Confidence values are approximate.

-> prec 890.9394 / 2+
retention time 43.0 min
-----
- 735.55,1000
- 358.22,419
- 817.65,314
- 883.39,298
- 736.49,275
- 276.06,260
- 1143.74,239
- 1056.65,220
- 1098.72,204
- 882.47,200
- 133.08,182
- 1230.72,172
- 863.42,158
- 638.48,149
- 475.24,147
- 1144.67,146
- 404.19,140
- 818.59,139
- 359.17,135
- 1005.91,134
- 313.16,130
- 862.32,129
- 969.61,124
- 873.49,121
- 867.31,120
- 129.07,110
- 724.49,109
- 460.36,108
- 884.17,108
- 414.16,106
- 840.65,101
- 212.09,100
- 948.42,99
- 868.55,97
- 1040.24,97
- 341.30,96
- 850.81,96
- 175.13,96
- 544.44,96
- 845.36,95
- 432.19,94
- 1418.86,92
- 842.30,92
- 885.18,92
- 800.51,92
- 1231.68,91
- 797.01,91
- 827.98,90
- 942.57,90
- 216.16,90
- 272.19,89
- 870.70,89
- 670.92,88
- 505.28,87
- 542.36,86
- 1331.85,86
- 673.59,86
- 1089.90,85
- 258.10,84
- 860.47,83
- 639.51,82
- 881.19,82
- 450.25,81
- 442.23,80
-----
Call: TSSSSTSSSSFPPPAVVR (prob. 99%)
Modified residues: none; Formula: C75H121N21O29; Precursor error: +0.2 ppm; Intensity explained: 38%; Backbone bonds with an ion: 12 of 17; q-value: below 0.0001; Species: Toxoplasma gondii; Order not shown by the fragments: S10-F11, P13-V17
Annotated peaks: y1 (175.13), b3-H2O (258.10), b3 (276.06), b5-H2O (432.19), b5 (450.25), y6 (638.48), y6 iso1 (639.51), y7 (735.55), y7 iso1 (736.49), y16(2+) (797.01), y17(2+) (840.65), y9 (969.61), y10 (1056.65), y11 (1143.74), y11 iso1 (1144.67), y12 (1230.72), y12 iso1 (1231.68), y13 (1331.85), y14 (1418.86)

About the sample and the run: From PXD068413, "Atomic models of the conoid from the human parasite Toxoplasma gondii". Sampled organism(s): Toxoplasma gondii. For digestion, trypsin was used. Source instrument: Orbitrap Eclipse. Low-resolution MS/MS; allow 0.5 m/z on fragment masses.